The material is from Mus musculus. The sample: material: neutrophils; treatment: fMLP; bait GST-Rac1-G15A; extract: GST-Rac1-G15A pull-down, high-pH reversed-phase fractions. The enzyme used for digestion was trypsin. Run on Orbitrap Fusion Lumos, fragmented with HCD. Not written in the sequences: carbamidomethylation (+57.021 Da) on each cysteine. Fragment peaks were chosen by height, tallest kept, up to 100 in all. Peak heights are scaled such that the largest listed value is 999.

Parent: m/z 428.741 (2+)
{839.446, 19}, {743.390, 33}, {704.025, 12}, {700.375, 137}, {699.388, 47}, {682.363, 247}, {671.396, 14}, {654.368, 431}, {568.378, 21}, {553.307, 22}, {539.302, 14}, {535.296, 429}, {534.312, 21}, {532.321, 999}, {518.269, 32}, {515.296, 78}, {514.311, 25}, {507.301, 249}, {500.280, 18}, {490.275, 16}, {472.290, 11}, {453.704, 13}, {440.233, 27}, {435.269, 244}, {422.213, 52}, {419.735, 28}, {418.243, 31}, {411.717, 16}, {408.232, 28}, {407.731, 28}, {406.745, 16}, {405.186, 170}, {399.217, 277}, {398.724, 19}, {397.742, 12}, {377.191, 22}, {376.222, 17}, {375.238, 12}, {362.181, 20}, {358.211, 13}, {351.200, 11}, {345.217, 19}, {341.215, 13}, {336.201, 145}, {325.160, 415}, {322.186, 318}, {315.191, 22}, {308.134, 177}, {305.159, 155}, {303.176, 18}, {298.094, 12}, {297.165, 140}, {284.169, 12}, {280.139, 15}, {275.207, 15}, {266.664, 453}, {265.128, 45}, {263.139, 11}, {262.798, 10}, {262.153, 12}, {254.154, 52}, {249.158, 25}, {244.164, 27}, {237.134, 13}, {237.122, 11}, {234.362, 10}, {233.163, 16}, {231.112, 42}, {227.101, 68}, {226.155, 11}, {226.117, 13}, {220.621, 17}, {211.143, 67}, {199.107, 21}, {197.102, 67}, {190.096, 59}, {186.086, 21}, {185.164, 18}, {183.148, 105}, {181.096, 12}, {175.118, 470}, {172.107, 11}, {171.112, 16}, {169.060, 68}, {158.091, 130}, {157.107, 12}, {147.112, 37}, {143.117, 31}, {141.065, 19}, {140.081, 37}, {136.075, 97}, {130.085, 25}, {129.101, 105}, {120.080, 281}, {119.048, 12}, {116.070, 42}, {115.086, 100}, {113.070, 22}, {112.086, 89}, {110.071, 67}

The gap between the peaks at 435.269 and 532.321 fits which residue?
Delta = 97.052; match: proline (P) (residue mass 97.053).

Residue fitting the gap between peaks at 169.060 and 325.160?
The gap is 156.100, which matches arginine (R), residue mass 156.101.

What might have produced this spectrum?
1) [Gln->pyro-Glu]-QGRPLFR: almost certain

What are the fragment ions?
532.321 y4; 175.118 y1; 266.664 y4²⁺; 654.368 a6; 535.296 b5; 325.160 b3; 322.186 y2; 120.080 F immonium; 507.301 a5; 682.363 b6; 435.269 y3; 308.134 b3-NH3; 405.186 b4-NH3; 305.159 y2-NH3; 336.201 y5-NH3²⁺; 297.165 a3; 158.091 y1-NH3; 183.148 int. PL-CO; 112.086 R-NH3 immonium; 515.296 y4-NH3; 169.060 b2; 211.143 int. PL; 422.213 b4; 518.269 b5-NH3; 418.243 y3-NH3; 419.735 prec-H2O²⁺; 514.311 y4-H2O; 141.065 a2; 671.396 y5-NH3; 358.211 int. PLF; 157.107 y1-H2O

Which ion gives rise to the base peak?
m/z 532.321 is labelled y4, which refers to the last 4 residues (PLFR), charge 1+.

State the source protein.
Neutrophilic granule protein (Ngp, O08692), residues 43 to 49.

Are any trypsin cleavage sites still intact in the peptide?
None.

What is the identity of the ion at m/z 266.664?
The ion y4²⁺ accounts for m/z 266.664: the last 4 residues (PLFR), charge 2+.